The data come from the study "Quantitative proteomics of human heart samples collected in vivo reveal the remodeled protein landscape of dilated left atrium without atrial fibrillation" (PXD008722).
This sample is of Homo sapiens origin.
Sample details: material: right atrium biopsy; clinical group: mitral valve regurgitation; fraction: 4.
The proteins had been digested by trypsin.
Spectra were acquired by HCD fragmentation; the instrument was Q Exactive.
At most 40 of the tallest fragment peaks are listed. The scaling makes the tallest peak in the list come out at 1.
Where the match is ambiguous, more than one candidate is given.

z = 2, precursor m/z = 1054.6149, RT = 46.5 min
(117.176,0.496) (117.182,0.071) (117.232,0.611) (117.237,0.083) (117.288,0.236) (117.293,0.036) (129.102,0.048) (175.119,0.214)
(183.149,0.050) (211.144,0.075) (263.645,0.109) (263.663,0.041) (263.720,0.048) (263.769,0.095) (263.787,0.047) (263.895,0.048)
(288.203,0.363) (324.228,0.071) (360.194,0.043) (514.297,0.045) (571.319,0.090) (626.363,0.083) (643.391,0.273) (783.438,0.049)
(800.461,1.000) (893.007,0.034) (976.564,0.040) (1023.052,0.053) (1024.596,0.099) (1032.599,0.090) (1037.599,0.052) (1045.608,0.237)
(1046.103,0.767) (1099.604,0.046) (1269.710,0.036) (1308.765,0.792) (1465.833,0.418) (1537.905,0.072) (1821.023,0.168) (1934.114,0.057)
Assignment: PILYRPVAVALDTKGPEIR [high]
PTMs: none | Theoretical neutral mass: 2107.2154 Da | Error: -0.1 ppm | Matched intensity: 68% | Bond coverage: 10 of 18 | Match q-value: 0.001 | Species: Homo sapiens | Observed mass: 2107.215 Da | Order not shown by the fragments: P1-I2, Y4-R5, P6-V7, A8-V9, A10-D12, T13-K14, P16-E17
Ion assignments:
(117.176,0.496)(unknown) (117.182,0.071)(unknown) (117.232,0.611)(unknown) (117.237,0.083)(unknown) (117.288,0.236)(unknown) (117.293,0.036)(unknown) (129.102,0.048)(unknown) (175.119,0.214)(y1)
(183.149,0.050)(a2) (211.144,0.075)(b2) (263.645,0.109)(unknown) (263.663,0.041)(unknown) (263.720,0.048)(unknown) (263.769,0.095)(unknown) (263.787,0.047)(unknown) (263.895,0.048)(unknown)
(288.203,0.363)(y2) (324.228,0.071)(b3) (360.194,0.043)(unknown) (514.297,0.045)(y4) (571.319,0.090)(y5) (626.363,0.083)(b5-NH3) (643.391,0.273)(b5) (783.438,0.049)(y7-NH3)
(800.461,1.000)(y7) (893.007,0.034)(y16++) (976.564,0.040)(unknown) (1023.052,0.053)(unknown) (1024.596,0.099)(unknown) (1032.599,0.090)(unknown) (1037.599,0.052)(unknown) (1045.608,0.237)(prec-H2O++)
(1046.103,0.767)(prec-NH3++) (1099.604,0.046)(y10) (1269.710,0.036)(y12) (1308.765,0.792)(b12) (1465.833,0.418)(y14) (1537.905,0.072)(b14) (1821.023,0.168)(b17) (1934.114,0.057)(b18)